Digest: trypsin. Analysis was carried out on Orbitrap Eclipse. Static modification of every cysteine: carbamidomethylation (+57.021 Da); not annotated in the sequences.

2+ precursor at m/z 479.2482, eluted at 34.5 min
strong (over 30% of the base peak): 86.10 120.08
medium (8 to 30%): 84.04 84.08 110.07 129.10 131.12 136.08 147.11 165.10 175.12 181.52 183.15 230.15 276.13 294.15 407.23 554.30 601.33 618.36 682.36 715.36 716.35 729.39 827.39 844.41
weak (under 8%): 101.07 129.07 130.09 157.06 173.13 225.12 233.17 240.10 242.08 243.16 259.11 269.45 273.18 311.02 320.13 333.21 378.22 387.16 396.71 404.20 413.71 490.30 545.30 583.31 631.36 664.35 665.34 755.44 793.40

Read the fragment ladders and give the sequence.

The precursor sits at m/z 479.2482 with charge 2+, so the neutral mass is 956.482 Da.

The y series is read from the C-terminus and starts from water plus a proton (19.018):
y1 147.11: +128.09 = K
y2 294.15: +147.04 = M(+15.99)
y3 407.23: +113.08 = L/I
y4 554.30: +147.07 = F
y5 682.36: +128.06 = Q
Interval from the last y ion to the full peptide (MH+): 275.13 = possibly F + Q, or K + M(+15.99)

b-ion series, N-terminus onward, starting at 1.007 (a proton):
b2 276.13: +275.12 = possibly F + Q, or K + M(+15.99)
b3 404.20: +128.07 = Q
b5 664.35: +260.15 = possibly F + L/I
The last b ion falls 275.13 short of MH+ minus water, which corresponds to possibly F + Q, or K + M(+15.99)

Combined: [275.12 Da]QFLM(+15.99)K. These steps give only the mass of each gap. L is written for L/I.

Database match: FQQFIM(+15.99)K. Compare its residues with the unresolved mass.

- FQ: calculated 275.127, observed 275.12
Total: 956.479 Da calculated, 956.482 Da from the precursor.

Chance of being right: 0.99
Matched peaks:
mz,ion
147.11,y1
294.15,y2
407.23,y3
554.30,y4
682.36,y5
276.13,b2
404.20,b3
664.35,b5
129.10,y1-H2O
130.09,y1-NH3
230.15,y2-CH4SO
490.30,y4-CH4SO
618.36,y5-CH4SO
665.34,y5-NH3
793.40,y6-NH3
259.11,b2-NH3
387.16,b3-NH3
84.04,imm. Q-NH3
84.08,imm. K-NH3
86.10,imm. L/I
101.07,imm. Q
120.08,imm. F